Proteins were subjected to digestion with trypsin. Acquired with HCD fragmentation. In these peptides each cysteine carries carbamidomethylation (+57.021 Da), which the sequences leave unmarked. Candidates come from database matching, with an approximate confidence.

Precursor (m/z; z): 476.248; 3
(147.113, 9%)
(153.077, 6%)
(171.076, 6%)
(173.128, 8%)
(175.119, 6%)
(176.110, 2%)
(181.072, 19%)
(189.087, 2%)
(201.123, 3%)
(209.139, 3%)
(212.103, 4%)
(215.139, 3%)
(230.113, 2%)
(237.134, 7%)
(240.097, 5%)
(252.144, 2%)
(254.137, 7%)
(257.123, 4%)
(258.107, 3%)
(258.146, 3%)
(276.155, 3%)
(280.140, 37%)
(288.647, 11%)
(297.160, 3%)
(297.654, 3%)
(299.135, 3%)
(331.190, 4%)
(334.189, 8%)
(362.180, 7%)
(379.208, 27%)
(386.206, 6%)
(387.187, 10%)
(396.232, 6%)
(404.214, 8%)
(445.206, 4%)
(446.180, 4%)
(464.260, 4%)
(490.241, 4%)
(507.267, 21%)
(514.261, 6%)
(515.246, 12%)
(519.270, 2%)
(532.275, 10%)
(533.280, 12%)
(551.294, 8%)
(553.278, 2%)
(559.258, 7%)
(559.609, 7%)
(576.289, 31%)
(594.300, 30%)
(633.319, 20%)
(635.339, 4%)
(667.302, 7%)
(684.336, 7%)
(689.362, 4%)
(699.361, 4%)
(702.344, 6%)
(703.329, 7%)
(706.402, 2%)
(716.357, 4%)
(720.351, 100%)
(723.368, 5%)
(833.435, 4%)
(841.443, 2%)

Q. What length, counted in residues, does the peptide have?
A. 12 residues in total.

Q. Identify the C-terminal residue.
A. Lysine (K)

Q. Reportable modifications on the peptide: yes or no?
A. Yes, it carries carbamylation on the N-terminus.

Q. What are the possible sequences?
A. [+43.0058]-HVVQSISTQQEK
Confidence in the match: 0.99

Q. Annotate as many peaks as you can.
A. y1 (147.113) | y2 (276.155) | y3 (404.214) | y4 (532.275) | y5 (633.319) | y6 (720.351) | y7 (833.435) | b1 (181.072) | b2 (280.140) | b3 (379.208) | b4 (507.267) | b4(2+) (254.137) | b5 (594.300) | b5(2+) (297.654) | b10(2+) (576.289) | y2-H2O (258.146) | y3-H2O (386.206) | y3-NH3 (387.187) | y4-H2O (514.261) | y4-NH3 (515.246) | y6-H2O (702.344) | y6-NH3 (703.329) | b4-NH3 (490.241) | b5-H2O(2+) (288.647) | a1 (153.077) | a2 (252.144) | internal-ST-H2O (171.076) | internal-SI-CO (173.128) | internal-ST (189.087) | internal-SI (201.123) | internal-TQ-H2O (212.103) | internal-TQ (230.113) | internal-QE-H2O (240.097) | internal-QQ (257.123) | internal-QE (258.107) | internal-STQQ (445.206)